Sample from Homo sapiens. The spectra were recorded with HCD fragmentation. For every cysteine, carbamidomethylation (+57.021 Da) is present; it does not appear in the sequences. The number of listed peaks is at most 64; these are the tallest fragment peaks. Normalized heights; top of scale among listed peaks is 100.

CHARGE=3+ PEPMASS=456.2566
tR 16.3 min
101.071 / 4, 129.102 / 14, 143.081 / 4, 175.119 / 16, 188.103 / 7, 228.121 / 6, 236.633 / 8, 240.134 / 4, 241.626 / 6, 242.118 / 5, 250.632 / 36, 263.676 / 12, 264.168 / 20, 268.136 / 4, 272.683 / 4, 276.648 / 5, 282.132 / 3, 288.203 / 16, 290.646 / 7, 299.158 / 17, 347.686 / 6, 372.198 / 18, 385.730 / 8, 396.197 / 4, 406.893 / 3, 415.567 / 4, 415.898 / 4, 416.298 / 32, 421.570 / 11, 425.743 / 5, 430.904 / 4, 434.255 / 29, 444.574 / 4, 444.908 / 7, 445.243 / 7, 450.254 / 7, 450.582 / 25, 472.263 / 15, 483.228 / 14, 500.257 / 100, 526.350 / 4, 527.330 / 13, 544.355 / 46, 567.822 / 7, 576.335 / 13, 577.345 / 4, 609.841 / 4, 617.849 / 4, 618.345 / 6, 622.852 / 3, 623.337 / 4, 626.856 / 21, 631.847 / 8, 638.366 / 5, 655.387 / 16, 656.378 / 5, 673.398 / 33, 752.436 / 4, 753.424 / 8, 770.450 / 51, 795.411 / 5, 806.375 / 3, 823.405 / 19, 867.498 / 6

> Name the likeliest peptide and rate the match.
NTRQPPEQKIR
ID confidence: high, 99%
Also possible: n/a

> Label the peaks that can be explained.
101.071: imm Q | 175.119: y1 | 188.103: a2 | 241.626: b4-H2O²⁺ | 242.118: b4-NH3²⁺ | 250.632: b4²⁺ | 264.168: y4-NH3²⁺ | 272.683: y4²⁺ | 288.203: y2 | 290.646: b5-NH3²⁺ | 299.158: b5²⁺ | 347.686: b6²⁺ | 372.198: b3 | 385.730: y6²⁺ | 416.298: y3 | 425.743: y7-NH3²⁺ | 434.255: y7²⁺ | 450.254: prec-H2O³⁺ | 450.582: prec-NH3³⁺ | 472.263: a4 | 483.228: b4-NH3 | 500.257: b4 | 527.330: y4-NH3 | 544.355: y4 | 567.822: y9-NH3²⁺ | 576.335: y9²⁺ | 617.849: y10-H2O²⁺ | 618.345: y10-NH3²⁺ | 626.856: y10²⁺ | 655.387: y5-H2O | 673.398: y5 | 752.436: y6-H2O | 753.424: y6-NH3 | 770.450: y6 | 795.411: a7 | 806.375: b7-NH3 | 823.405: b7 | 867.498: y7